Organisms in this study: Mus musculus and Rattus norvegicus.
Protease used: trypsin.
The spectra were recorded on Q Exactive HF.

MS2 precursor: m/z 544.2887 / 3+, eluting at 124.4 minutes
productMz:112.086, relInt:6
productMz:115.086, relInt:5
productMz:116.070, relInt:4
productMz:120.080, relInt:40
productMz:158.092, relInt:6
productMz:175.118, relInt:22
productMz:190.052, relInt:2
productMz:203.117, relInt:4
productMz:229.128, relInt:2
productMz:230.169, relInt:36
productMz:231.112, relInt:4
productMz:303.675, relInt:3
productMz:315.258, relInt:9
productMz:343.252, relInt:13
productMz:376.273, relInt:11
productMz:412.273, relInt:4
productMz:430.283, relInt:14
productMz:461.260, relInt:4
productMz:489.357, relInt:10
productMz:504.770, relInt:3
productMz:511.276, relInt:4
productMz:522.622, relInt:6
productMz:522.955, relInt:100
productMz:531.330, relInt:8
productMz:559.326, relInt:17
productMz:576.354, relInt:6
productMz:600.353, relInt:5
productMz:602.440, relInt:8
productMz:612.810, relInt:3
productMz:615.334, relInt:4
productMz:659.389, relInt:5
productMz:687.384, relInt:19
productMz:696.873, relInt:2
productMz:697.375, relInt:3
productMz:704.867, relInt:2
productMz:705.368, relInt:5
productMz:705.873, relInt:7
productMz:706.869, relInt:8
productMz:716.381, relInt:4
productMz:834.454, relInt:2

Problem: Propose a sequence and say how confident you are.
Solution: (+229.16)-ISEQFTAM(+15.99)FRR
Estimated confidence: 99%

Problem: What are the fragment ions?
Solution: imm. R-NH3 112.086 | imm. F 120.080 | y1-NH3+ 158.092 | y1+ 175.118 | tag ion 230.169 | a1+ 315.258 | b1+ 343.252 | b2-H2O+ 412.273 | b2+ 430.283 | y3-NH3+ 461.260 | p-CH4SO+++ 522.955 | a3+ 531.330 | b3+ 559.326 | a4+ 659.389 | b4+ 687.384 | b5+ 834.454